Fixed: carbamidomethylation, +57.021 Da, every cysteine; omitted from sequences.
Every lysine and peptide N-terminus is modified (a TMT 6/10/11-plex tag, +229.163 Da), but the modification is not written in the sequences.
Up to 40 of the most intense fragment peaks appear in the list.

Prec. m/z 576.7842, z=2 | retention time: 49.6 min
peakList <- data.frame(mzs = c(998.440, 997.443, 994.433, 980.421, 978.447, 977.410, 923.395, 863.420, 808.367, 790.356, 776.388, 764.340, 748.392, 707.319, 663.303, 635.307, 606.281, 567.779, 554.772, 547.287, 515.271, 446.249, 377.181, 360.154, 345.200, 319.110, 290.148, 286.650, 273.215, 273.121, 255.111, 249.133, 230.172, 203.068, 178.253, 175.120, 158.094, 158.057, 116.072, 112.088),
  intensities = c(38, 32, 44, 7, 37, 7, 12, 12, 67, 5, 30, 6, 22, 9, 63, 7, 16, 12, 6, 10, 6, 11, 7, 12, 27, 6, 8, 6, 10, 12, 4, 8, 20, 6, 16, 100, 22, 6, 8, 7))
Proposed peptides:
- DTCGLSDR, 99%
Mods: only the fixed ones | Formula: C42[13C]4H78N13[15N]O18S | Theoretical neutral mass: 1151.5444 Da | Precursor error: +8.2 ppm | Share of listed intensity explained: 71% | Backbone bonds with an ion: 7 of 7 | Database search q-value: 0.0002 | Protein match: Stage 0 sporulation protein A homolog (Dhaf_2789, B8FX94) | Protein positions: 145-152 | Protein's organism: Desulfitobacterium hafniense | Measured neutral mass: 1151.554 Da | Order not shown by the fragments: none
Labelled peaks: imm. R-NH3 at 112.088, y1-NH3+ at 158.094, y1+ at 175.120, int(SD) at 203.068, whole tag at 230.172, y2-NH3+ at 273.121, y2+ at 290.148, int(TCG) at 319.110, b1+ at 345.200, y3-NH3+ at 360.154, y3+ at 377.181, b2+ at 446.249, y5+ at 547.287, parent-H2O++ at 567.779, b3+ at 606.281, a4+ at 635.307, b4+ at 663.303, y6+ at 707.319, a5+ at 748.392, b5+ at 776.388, y7-H2O+ at 790.356, y7+ at 808.367, b6+ at 863.420, b7+ at 978.447

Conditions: Origin (species): Desulfitobacterium hafniense DCB-2. The proteins were cleaved with trypsin. Which instrument and fragmentation? Orbitrap Fusion Lumos and HCD.